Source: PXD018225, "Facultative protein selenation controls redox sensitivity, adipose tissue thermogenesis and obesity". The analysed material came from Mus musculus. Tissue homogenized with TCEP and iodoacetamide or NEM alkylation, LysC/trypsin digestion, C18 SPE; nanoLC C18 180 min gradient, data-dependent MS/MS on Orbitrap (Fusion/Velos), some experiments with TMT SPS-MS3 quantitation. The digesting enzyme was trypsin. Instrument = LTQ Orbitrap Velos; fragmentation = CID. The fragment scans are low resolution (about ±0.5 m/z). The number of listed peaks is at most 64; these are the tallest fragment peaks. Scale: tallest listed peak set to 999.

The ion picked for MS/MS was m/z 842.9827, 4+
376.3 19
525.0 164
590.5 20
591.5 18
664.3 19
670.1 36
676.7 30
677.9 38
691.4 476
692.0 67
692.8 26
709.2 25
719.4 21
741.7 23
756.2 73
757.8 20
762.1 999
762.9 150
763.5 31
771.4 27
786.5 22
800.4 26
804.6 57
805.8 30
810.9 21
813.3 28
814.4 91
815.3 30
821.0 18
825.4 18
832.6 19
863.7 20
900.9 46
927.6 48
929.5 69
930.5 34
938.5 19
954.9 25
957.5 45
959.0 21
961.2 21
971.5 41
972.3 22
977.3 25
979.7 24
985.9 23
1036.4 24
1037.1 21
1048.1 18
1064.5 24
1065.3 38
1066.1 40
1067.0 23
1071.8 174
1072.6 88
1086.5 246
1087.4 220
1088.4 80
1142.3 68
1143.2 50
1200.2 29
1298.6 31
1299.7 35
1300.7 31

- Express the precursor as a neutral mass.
  3367.902 Da, where the mass equals 4 times (m/z − 1.00728).

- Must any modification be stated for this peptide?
  Yes; a TMT 6/10/11-plex tag on the N-terminus, N-ethylmaleimide on C1, a TMT 6/10/11-plex tag on K16 and a TMT 6/10/11-plex tag on K23.

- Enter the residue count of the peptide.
  Peptide length = 23 residues.

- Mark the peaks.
  y16^3+ at 762.1, y14^3+ at 691.4, b7 at 1086.5, y5-18 or b17^3+ at 814.4, y6 at 929.5, y16^2+ at 1142.3, b6 at 971.5, y19^2+ at 1299.7, y6 13C at 930.5, b9 at 1298.6, b4 at 771.4, y4 at 719.4

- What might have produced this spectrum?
  [TMT6plex]-C[Nethylmaleimide]VLTTVDPDTGIIDRK[TMT6plex]EPLETLK[TMT6plex] - very strong

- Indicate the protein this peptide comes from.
  Mitochondrial amidoxime reducing component 2 (Mtarc2, Q922Q1), residues 274 to 296.

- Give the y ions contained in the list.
  y4, y6, y14, y16 and y19.

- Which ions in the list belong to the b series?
  b4, b6, b7 and b9.

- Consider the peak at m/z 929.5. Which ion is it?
  What appears at m/z 929.5 is y6, namely the last 6 residues (PLETLK), charge 1+.